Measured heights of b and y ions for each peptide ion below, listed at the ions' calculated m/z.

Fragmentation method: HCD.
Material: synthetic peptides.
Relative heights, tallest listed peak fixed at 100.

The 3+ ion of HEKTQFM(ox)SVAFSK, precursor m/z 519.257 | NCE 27
147.113 100 y1
234.145 69 y2
267.109 42 b2
381.213 33 y3
386.193 33 b6^2+
452.250 51 y4
466.731 27 y8^2+
496.251 20 b4
551.319 27 y5
552.761 18 b9^2+
581.284 14 y10^2+
588.279 40 b10^2+
638.351 92 y6
645.332 47 y11^2+
661.814 33 b11^2+
709.853 68 y12^2+
771.378 18 b6
785.386 49 y7

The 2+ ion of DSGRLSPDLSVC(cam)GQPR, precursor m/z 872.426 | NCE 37
175.119 13 y1
203.066 14 b2
272.172 21 y2
400.230 5 y3
416.189 24 b4
457.252 12 y4
529.273 5 b5
564.777 4 y10^2+
616.305 10 b6
617.282 16 y5
713.358 16 b7
716.351 5 y6
803.383 19 y7
814.912 100 y15^2+
828.385 58 b8
916.467 78 y8
941.469 10 b9
1028.501 11 b10
1031.494 7 y9
1127.569 9 b11
1128.547 56 y10
1215.579 36 y11
1328.663 26 y12
1344.621 6 b13
1472.680 12 b14

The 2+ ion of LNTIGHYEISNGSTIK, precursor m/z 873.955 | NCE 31
147.113 29 y1
228.134 52 b2
260.197 24 y2
329.182 69 b3
361.245 11 y3
448.277 8 y4
499.287 3 b5
505.298 13 y5
619.341 16 y6
624.815 38 y11^2+
636.346 25 b6
650.320 11 b12^2+
653.325 36 y12^2+
706.373 46 y7
709.867 20 y13^2+
760.391 32 y14^2+
799.410 22 b7
817.413 20 y15^2+
819.457 29 y8
928.452 36 b8
948.500 48 y9
1041.536 28 b9
1111.563 92 y10
1128.568 10 b10
1242.611 10 b11
1248.622 33 y11
1299.633 9 b12
1305.643 100 y12
1386.665 5 b13
1418.727 12 y13
1487.713 8 b14
1519.775 11 y14

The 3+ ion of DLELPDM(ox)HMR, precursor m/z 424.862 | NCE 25
175.119 8 y1
229.118 21 b2
295.631 8 y4^2+
353.144 1 y5^2+
358.161 5 b3
401.670 100 y6^2+
458.212 27 y7^2+
522.734 14 y8^2+
590.254 6 y4
705.281 6 y5
802.333 22 y6

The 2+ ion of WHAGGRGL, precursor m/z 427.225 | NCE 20
324.146 66 b2
333.167 1 b6^2+
334.185 56 y7^2+
395.183 12 b3
402.246 1 y4
452.204 1 b4
459.267 19 y5
530.305 100 y6
667.363 5 y7

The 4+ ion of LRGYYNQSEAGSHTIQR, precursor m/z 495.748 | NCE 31
175.119 35 y1
270.192 5 b2
303.178 14 y2
327.174 3 b5^2+
327.214 4 b3
327.688 27 y5^2+
371.204 9 y6^2+
384.195 10 b6^2+
399.714 36 y7^2+
405.202 3 y11^3+
416.262 17 y3
435.233 100 y8^2+
448.225 9 b7^2+
490.277 72 b4
499.754 34 y9^2+
517.309 47 y4
543.270 86 y10^2+
607.300 3 y11^2+
620.291 4 b11^2+
653.341 61 b5
654.368 30 y5
741.400 9 y6
767.383 48 b6
798.422 28 y7
869.459 16 y8
895.442 4 b7

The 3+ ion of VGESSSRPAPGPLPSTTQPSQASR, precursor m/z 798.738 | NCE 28
157.097 10 b2
175.119 2 y1
262.151 2 y2
286.140 9 b3
323.169 12 y6^2+
333.188 4 y3
352.172 1 b7^2+
373.172 3 b4
436.217 2 b9^2+
437.723 1 y8^2+
460.204 1 b5
461.247 2 y4
484.743 2 b10^2+
488.246 2 y9^2+
513.254 17 b11^2+
548.279 6 y5
561.781 28 b12^2+
580.289 96 y11^2+
618.323 37 b13^2+
645.331 100 y6
666.849 6 b14^2+
685.357 4 y13^2+
703.337 12 b7
710.365 5 b15^2+
760.889 3 b16^2+
762.394 23 y15^2+
773.390 20 y7
800.390 1 b8
811.413 3 b17^2+
846.439 3 y17^2+
871.427 30 b9
874.438 21 y8
875.442 16 b18^2+
924.490 3 y18^2+
968.006 7 y19^2+
975.485 10 y9
1011.522 7 y20^2+
1025.501 27 b11
1055.038 10 y21^2+
1062.517 15 y10
1119.559 3 y22^2+
1148.070 7 y23^2+
1159.570 80 y11
1235.638 63 b13
1272.654 3 y12

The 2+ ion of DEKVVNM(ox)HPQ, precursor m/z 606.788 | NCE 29
147.076 11 y1
244.129 100 y2
245.077 6 b2
373.172 19 b3
381.188 8 y3
472.240 39 b4
484.753 56 y8^2+
528.224 6 y4
533.753 4 b9^2+
549.274 53 y9^2+
571.309 18 b5
642.266 33 y5
685.352 2 b6
741.335 61 y6
832.387 3 b7
840.403 42 y7
968.498 5 y8
969.446 35 b8
1066.499 2 b9

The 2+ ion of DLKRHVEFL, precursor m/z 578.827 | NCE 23
132.102 4 y1
229.118 3 b2
279.170 24 y2
375.224 4 b6^2+
408.213 7 y3
439.746 54 b7^2+
464.772 14 y7^2+
513.280 100 b8^2+
521.314 56 y8^2+
644.340 4 y5
650.373 8 b5
749.442 20 b6
800.441 7 y6
878.484 22 b7
928.536 4 y7